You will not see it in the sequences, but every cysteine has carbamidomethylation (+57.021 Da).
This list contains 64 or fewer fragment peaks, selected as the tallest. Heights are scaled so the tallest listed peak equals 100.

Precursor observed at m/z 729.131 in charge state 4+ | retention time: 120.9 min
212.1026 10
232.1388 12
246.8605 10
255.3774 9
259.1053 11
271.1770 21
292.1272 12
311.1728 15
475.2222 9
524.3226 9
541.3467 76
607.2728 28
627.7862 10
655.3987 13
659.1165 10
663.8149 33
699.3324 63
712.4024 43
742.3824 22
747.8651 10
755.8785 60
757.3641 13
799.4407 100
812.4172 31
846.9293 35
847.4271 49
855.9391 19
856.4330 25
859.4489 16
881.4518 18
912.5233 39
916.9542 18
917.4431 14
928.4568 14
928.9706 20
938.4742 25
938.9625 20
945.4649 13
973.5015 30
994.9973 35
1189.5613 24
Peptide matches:
  LAGQHQDYIYHALLSYQISGNPLVGR | 90%
Modifications: none
Molecular formula: C132H201N37O38
Monoisotopic mass: 2912.4933 Da
Matched intensity: 67%
Bond coverage: 12 of 25
From protein: Cytochrome c553 (Rmet_0988, Q1LPQ2)
Protein positions: 59-84
Species: Cupriavidus metallidurans
Order not fixed by the main ion series: L1-Y10, Y16-Q17, P22-V24, G25-R26
Assignments: 232.1388 [y2], 541.3467 [y5], 271.1770 [y5++], 655.3987 [y6], 712.4024 [y7], 799.4407 [y8], 912.5233 [y9], 1189.5613 [b10], 663.8149 [b11++], 699.3324 [b12++], 755.8785 [b13++], 812.4172 [b14++], 855.9391 [b15++], 524.3226 [y5-NH3], 846.9293 [b15-H2O++], 847.4271 [b15-NH3++], 928.4568 [b16-H2O++], 212.1026 [internal-NP], 259.1053 [internal-SGN], 292.1272 [internal-YQ], 856.4330 [b15++ 13C]

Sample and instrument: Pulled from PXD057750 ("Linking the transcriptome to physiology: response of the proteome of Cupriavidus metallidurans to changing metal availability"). Material from Cupriavidus metallidurans CH34 was analysed. Conditions of this sample: medium: Tris-buffered mineral salt medium with sodium gluconate. Digestion was done with trypsin. Tandem mass spectra were obtained on Orbitrap Exploris 480 by means of HCD fragmentation.